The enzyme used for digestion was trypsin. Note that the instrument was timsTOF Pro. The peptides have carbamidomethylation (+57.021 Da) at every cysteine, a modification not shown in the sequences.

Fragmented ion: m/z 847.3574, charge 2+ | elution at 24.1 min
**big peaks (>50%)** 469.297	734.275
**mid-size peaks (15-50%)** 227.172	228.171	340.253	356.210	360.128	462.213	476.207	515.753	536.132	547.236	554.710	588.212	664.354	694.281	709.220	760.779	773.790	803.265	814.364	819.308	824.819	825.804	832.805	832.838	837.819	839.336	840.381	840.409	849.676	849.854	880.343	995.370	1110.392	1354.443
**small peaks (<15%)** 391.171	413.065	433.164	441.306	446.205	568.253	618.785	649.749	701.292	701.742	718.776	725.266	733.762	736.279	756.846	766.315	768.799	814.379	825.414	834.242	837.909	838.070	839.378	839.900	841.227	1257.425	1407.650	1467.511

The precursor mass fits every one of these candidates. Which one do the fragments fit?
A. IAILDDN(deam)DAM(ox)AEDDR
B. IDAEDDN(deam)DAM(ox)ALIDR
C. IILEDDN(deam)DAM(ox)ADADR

C
b and y ions matched in the spectrum: 0 for A, 0 for B and 12 for C.

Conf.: almost certain, 99%
Assigned peaks:
mz,ion
227.172,b2+
340.253,b3+
441.306,a4+
469.297,b4+
476.207,y4+
547.236,y5+
694.281,y6+
725.266,y13-H2O++
734.275,y13++
814.379,b7+
880.343,y8+
995.370,y9+
1110.392,y10+
1354.443,y12+